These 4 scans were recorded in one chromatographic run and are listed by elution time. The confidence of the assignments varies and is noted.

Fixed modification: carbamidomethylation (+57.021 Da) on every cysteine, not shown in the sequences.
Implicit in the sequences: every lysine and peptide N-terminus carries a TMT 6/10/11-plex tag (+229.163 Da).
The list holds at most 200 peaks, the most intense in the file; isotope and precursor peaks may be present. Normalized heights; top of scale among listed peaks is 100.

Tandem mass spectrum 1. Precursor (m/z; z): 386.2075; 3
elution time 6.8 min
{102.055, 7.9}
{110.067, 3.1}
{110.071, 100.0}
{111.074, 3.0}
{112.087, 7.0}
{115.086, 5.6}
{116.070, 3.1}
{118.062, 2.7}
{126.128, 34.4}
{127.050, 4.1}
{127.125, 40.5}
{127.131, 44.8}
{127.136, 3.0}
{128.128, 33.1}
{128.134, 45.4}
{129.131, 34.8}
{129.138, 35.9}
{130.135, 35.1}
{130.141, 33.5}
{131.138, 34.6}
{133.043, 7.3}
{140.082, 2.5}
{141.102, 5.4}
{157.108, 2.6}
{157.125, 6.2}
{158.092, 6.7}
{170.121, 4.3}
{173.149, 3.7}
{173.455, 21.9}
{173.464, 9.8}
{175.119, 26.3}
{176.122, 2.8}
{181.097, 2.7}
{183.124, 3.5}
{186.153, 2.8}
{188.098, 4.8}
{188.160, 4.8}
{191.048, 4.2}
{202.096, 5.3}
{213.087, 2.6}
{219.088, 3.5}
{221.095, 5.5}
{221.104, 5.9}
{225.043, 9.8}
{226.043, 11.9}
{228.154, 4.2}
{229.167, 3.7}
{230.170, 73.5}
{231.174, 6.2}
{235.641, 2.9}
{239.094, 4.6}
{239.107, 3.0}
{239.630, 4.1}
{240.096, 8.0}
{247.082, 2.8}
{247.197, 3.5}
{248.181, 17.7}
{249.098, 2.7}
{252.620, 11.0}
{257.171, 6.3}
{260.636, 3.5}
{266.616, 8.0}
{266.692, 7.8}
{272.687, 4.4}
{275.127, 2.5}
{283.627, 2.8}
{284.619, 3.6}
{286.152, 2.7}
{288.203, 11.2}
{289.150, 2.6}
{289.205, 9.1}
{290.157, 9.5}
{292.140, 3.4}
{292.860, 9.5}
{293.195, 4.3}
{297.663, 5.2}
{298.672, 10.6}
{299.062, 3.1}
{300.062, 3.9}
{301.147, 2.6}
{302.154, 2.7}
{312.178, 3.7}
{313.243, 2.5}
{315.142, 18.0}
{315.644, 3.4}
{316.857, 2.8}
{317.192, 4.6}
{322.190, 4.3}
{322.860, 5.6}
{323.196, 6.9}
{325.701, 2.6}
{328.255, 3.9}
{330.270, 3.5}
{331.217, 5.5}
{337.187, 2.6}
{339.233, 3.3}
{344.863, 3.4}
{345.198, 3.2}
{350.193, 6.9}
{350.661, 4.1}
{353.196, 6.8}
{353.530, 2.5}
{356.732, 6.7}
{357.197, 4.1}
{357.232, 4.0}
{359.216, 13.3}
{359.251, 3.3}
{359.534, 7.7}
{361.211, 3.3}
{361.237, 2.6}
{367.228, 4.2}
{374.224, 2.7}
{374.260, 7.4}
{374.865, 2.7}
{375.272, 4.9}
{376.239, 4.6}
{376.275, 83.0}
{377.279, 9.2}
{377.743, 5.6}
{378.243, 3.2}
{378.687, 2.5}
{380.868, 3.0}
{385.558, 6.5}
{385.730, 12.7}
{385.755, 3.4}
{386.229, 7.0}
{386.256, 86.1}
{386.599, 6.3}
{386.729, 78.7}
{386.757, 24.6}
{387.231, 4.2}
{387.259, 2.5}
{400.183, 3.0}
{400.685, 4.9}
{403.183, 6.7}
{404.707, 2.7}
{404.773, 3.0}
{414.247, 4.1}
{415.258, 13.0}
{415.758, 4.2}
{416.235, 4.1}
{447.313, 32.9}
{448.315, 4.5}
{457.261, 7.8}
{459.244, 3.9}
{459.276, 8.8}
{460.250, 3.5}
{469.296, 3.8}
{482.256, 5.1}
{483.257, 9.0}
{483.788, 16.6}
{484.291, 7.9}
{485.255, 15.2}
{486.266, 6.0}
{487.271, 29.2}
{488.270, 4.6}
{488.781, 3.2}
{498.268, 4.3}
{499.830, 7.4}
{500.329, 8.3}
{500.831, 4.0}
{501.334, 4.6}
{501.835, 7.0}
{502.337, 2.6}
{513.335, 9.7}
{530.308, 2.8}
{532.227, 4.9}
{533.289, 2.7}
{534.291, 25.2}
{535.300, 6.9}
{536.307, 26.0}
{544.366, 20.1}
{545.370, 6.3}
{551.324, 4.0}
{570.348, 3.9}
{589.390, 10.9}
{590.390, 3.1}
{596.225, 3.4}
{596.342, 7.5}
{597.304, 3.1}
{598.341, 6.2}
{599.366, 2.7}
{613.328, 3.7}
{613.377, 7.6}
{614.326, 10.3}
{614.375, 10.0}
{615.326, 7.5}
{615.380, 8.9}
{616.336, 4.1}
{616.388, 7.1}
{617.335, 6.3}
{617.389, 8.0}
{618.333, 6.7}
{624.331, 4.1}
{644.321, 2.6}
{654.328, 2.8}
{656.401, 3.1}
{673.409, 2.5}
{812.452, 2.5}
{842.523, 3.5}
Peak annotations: none
Candidates: no peptide assigned

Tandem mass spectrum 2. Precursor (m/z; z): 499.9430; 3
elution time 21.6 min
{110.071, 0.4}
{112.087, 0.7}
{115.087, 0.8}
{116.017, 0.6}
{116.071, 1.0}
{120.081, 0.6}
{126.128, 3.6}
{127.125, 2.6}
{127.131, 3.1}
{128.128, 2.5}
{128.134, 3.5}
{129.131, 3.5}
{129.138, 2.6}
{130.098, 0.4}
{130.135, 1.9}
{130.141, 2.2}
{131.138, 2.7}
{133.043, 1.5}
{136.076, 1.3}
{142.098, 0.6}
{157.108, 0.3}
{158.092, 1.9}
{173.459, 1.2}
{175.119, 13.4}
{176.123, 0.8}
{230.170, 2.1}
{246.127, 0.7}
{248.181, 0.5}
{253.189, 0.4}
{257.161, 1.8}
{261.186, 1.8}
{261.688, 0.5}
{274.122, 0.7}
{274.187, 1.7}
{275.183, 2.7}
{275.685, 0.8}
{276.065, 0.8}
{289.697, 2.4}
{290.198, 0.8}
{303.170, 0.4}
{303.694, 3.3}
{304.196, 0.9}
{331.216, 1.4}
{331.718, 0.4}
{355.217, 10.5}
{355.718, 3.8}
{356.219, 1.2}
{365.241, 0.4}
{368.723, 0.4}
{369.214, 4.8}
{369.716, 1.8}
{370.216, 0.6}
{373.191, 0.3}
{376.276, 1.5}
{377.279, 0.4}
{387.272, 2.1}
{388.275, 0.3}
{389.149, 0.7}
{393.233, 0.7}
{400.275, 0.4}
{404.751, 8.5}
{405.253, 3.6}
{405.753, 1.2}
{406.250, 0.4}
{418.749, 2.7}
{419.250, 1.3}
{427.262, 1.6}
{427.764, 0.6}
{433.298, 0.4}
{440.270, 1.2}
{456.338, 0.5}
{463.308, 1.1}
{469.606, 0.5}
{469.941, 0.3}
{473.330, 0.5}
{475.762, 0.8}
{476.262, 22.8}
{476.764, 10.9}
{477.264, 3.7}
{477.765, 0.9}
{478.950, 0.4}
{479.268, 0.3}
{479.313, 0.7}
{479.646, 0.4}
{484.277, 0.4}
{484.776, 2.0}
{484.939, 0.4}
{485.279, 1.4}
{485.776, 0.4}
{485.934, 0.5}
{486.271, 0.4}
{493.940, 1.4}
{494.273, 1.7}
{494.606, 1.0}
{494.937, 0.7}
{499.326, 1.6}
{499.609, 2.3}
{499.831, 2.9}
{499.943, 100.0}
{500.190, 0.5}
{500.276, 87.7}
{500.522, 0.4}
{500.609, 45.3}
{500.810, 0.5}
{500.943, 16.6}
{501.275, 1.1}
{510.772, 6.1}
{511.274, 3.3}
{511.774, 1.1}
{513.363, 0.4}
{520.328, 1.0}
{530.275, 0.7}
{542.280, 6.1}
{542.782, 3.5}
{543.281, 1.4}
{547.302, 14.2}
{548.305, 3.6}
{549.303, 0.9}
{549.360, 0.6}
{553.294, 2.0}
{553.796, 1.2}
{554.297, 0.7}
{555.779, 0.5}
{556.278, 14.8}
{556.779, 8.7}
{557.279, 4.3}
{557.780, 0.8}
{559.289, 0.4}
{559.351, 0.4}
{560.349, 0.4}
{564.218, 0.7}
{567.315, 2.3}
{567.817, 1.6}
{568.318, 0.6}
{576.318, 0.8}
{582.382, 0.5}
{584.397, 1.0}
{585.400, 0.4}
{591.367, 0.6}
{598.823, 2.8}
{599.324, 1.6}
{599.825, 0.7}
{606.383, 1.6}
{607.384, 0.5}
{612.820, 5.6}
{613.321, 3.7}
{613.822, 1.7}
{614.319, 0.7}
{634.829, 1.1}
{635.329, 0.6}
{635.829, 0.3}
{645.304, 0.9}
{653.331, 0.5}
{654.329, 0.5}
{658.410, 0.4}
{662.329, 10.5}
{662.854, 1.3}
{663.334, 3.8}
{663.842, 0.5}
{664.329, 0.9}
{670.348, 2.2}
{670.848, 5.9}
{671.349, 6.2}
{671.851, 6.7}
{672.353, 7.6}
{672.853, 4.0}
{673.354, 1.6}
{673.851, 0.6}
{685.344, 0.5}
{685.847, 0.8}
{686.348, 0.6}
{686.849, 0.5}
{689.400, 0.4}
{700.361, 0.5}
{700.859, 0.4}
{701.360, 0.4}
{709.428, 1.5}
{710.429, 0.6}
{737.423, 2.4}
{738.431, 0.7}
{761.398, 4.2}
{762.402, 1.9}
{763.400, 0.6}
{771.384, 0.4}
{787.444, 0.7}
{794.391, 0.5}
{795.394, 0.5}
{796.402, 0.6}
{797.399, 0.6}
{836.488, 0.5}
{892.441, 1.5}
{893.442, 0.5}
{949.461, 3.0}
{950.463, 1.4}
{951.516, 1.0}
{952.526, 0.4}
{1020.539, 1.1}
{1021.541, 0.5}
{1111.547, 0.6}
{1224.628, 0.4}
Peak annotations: none
Candidates: none found

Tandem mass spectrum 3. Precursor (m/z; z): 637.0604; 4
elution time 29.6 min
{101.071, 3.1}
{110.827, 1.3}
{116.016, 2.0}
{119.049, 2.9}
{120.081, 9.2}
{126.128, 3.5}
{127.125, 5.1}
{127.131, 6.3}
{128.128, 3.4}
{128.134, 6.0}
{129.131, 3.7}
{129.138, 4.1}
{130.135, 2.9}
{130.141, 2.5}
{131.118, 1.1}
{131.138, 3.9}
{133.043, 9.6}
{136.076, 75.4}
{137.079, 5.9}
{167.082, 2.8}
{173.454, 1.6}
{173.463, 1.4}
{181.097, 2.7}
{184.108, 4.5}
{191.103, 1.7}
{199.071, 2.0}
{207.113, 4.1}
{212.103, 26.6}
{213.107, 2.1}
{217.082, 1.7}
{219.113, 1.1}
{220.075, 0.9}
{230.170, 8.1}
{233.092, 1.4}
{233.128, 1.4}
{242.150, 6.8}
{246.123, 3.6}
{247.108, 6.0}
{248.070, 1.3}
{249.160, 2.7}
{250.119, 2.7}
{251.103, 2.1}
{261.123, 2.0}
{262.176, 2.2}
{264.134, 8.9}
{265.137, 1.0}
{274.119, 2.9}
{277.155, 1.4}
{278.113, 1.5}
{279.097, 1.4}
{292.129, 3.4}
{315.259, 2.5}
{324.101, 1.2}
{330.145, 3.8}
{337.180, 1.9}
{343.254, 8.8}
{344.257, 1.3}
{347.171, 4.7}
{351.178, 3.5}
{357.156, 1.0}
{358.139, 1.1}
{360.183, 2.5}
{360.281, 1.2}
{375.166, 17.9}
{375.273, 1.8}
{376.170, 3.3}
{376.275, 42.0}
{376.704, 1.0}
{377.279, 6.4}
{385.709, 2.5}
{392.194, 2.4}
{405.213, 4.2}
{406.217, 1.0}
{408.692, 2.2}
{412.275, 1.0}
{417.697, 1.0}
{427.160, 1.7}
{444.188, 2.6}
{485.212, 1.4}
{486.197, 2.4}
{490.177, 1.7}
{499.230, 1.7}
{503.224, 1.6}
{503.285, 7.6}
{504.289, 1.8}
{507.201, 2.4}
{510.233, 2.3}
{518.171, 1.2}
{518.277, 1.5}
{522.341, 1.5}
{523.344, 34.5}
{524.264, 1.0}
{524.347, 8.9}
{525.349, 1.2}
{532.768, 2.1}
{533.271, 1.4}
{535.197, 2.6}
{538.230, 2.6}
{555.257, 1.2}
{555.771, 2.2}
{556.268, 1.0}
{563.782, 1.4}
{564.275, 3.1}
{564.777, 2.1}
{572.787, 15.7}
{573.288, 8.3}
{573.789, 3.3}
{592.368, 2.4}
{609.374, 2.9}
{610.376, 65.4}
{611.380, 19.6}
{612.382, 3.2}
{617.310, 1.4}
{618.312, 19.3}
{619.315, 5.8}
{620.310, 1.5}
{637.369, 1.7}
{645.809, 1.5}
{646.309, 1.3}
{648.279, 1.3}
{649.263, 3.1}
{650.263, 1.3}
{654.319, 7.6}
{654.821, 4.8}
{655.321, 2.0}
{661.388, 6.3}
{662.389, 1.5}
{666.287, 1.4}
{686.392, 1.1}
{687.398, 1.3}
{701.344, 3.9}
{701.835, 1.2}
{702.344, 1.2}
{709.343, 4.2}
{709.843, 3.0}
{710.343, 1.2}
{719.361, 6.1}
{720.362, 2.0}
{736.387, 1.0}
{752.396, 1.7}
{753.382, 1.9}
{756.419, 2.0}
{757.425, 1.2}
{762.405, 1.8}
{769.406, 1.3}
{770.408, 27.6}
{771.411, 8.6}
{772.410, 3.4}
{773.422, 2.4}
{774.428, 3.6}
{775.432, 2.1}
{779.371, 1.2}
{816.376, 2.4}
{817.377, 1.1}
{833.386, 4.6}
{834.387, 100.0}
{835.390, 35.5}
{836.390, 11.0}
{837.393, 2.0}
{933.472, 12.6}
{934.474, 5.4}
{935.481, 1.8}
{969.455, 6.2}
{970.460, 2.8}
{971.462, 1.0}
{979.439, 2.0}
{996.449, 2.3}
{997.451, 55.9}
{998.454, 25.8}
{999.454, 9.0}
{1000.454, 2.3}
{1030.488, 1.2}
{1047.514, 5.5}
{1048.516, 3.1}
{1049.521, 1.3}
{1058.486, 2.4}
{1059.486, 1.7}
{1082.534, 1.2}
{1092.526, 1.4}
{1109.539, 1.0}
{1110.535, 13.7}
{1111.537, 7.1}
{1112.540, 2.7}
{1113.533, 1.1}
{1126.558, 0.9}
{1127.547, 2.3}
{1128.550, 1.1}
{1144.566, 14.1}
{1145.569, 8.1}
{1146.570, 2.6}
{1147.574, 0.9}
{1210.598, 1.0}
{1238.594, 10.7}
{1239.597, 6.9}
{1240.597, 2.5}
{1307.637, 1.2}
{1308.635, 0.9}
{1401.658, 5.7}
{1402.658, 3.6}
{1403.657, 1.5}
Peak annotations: y(1)+ = 376.275, y(2)+ = 523.344, y(2)++ = 262.176, y(3)+ = 610.376, y(4)+ = 770.408, y(4)++ = 385.709, y(5)+ = 933.472, y(6)+ = 1047.514, y(6)++ = 524.264, y(7)+ = 1144.566, y(7)++ = 572.787, y(8)+ = 1307.637, y(8)++ = 654.319, b(1)+ = 343.254, b(2)+ = 503.285, b(3)+ = 618.312, b(4)+ = 719.361, b(5)+ = 834.387, b(6)+ = 997.451, b(7)+ = 1110.535, b(8)+ = 1238.594, b(9)+ = 1401.658, y(3)-H2O+ = 592.368, y(4)-H2O+ = 752.396, y(4)-NH3+ = 753.382, y(4)-H2O++ = 376.704, y(6)-NH3+ = 1030.488, y(7)-H2O+ = 1126.558, y(7)-NH3+ = 1127.547, y(7)-H2O++ = 563.782, y(7)-NH3++ = 564.275, y(8)-NH3++ = 645.809, y(9)-H2O++ = 709.343, b(4)-H2O+ = 701.344, b(5)-H2O+ = 816.376, b(6)-H2O+ = 979.439, b(7)-H2O+ = 1092.526, a(1)+ = 315.259, a(6)+ = 969.455, a(7)+ = 1082.534, a(8)+ = 1210.598, internal-PN-CO = 184.108, internal-DT-H2O = 199.071, internal-PN = 212.103, internal-DT = 217.082, internal-CS-CO = 220.075, internal-YP-CO = 233.128, internal-IQ = 242.150, internal-CS = 248.070, internal-YI-CO = 249.160, internal-NY-CO = 250.119, internal-DY-CO = 251.103, internal-YP = 261.123, internal-QY-CO = 264.134, internal-YI = 277.155, internal-NY = 278.113, internal-DY = 279.097, internal-QY = 292.129, internal-YC = 324.101, internal-YPN = 375.166, internal-YIQ = 405.213, internal-QYPN = 503.224, internal-PNYC = 535.197, internal-YPNY = 538.230, imm. Q = 101.071, imm. F = 120.081, imm. C(cam) = 133.043, imm. Y = 136.076, tag ion = 230.170, tag reporter = 126.128, tag reporter = 127.125, tag reporter = 127.131, tag reporter = 128.128, tag reporter = 128.134, tag reporter = 129.131, tag reporter = 129.138, tag reporter = 130.135, tag reporter = 130.141, tag reporter = 131.138, imm. Y M+1 = 137.079, internal-PN M+1 = 213.107, internal-QY-CO M+1 = 265.137, b(1)+ M+1 = 344.257, internal-YPN M+1 = 376.170, y(1)+ M+1 = 377.279, internal-YIQ M+1 = 406.217, b(2)+ M+1 = 504.289, y(2)+ M+1 = 524.347, y(2)+ M+2 = 525.349, y(7)-NH3++ M+1 = 564.777, y(7)++ M+1 = 573.288, y(7)++ M+2 = 573.789, y(3)+ M+1 = 611.380, y(3)+ M+2 = 612.382, b(3)+ M+1 = 619.315, y(8)-NH3++ M+1 = 646.309, y(8)++ M+1 = 654.821, y(8)++ M+2 = 655.321, b(4)-H2O+ M+1 = 702.344, y(9)-H2O++ M+1 = 709.843, y(9)-H2O++ M+2 = 710.343, b(4)+ M+1 = 720.362, y(4)+ M+1 = 771.411, y(4)+ M+2 = 772.410, b(5)-H2O+ M+1 = 817.377, b(5)+ M+1 = 835.390, b(5)+ M+2 = 836.390, b(5)+ M+3 = 837.393, y(5)+ M+1 = 934.474, y(5)+ M+2 = 935.481, a(6)+ M+1 = 970.460, a(6)+ M+2 = 971.462, b(6)+ M+1 = 998.454, b(6)+ M+2 = 999.454, b(6)+ M+3 = 1000.454, y(6)+ M+1 = 1048.516, y(6)+ M+2 = 1049.521, b(7)+ M+1 = 1111.537, b(7)+ M+2 = 1112.540, y(7)-NH3+ M+1 = 1128.550, y(7)+ M+1 = 1145.569, y(7)+ M+2 = 1146.570, y(7)+ M+3 = 1147.574, b(8)+ M+1 = 1239.597, b(8)+ M+2 = 1240.597, y(8)+ M+1 = 1308.635, b(9)+ M+1 = 1402.658, b(9)+ M+2 = 1403.657
Candidates:
- ICDTDYIQYPNYCSFK (0.99)
Matched intensity: 87%
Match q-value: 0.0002
Protein: Acrosin-binding protein (ACRBP, Q8NEB7)
Stretches of unproven order: none

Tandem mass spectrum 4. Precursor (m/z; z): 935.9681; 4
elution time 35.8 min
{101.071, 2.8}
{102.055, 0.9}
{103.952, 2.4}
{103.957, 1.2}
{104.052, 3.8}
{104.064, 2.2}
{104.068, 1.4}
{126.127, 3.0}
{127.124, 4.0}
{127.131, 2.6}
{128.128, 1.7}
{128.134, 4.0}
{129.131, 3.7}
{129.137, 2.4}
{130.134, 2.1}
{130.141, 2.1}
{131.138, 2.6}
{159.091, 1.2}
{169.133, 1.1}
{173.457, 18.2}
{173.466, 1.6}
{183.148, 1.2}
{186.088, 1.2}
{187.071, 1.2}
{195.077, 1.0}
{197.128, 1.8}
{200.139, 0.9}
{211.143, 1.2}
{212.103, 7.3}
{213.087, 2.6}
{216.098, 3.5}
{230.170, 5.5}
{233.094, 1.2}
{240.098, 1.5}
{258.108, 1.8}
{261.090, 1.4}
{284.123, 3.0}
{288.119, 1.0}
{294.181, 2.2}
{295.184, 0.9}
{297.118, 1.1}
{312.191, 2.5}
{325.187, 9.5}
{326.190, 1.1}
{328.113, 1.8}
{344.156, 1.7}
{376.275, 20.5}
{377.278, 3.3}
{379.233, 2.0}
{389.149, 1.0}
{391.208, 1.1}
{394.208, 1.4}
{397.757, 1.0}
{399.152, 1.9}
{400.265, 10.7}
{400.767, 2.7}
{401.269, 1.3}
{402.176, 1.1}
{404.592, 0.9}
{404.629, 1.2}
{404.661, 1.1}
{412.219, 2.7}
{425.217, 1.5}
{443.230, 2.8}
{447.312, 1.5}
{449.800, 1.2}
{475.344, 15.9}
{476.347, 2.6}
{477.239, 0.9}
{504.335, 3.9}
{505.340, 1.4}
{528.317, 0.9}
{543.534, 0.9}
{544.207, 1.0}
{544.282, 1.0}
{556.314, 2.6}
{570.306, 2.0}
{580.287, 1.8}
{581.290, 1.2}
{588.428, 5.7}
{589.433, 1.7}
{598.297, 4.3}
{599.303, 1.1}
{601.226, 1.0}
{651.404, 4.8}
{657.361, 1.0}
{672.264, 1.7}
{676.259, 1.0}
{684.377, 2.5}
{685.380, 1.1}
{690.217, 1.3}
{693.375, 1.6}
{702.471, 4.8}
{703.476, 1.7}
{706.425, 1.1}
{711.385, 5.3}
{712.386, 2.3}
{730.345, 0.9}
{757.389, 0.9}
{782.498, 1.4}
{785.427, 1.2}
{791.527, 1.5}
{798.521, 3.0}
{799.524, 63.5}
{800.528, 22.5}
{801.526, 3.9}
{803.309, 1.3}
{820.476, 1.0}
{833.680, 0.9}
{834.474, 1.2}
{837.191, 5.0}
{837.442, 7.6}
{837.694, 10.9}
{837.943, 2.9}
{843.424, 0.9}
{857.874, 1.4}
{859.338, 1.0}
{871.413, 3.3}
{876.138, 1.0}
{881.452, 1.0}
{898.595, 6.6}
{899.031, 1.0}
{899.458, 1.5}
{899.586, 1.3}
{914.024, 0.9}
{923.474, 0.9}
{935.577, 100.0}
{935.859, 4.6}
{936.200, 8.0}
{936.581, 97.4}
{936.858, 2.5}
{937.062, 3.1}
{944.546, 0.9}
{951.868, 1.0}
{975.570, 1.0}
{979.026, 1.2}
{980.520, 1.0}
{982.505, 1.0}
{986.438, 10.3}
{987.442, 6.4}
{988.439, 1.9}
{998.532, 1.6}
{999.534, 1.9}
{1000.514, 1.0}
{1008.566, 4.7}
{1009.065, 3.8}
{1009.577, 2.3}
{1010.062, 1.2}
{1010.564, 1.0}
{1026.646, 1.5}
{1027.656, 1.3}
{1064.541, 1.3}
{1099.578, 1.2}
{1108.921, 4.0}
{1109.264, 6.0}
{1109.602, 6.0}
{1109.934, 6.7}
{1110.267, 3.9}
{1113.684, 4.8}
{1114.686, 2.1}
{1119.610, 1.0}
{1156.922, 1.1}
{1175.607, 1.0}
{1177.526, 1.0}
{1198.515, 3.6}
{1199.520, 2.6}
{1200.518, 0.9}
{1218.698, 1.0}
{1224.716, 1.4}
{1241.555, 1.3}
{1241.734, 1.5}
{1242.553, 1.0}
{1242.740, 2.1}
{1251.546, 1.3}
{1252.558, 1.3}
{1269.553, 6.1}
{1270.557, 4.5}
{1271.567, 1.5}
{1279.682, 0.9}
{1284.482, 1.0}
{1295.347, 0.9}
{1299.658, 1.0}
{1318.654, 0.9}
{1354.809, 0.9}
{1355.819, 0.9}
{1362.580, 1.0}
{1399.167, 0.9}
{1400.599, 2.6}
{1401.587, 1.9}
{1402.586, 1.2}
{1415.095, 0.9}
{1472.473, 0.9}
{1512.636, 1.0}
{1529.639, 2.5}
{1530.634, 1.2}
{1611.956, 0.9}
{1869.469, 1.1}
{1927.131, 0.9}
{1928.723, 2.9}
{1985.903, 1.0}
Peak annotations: none
Candidates: no confident match

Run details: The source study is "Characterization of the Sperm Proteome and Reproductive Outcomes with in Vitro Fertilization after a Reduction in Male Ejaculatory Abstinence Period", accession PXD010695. In terms of species, the sample is from Homo sapiens. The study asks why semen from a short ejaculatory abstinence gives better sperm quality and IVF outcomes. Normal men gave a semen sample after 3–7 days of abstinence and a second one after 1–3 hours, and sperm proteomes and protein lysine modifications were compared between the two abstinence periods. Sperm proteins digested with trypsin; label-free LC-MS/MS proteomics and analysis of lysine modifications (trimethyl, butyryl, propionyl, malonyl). Recorded for this sample: material: sperm from semen; clinical group: normal. Cleaved with trypsin. Tandem mass spectra were obtained on Orbitrap Fusion by means of HCD fragmentation.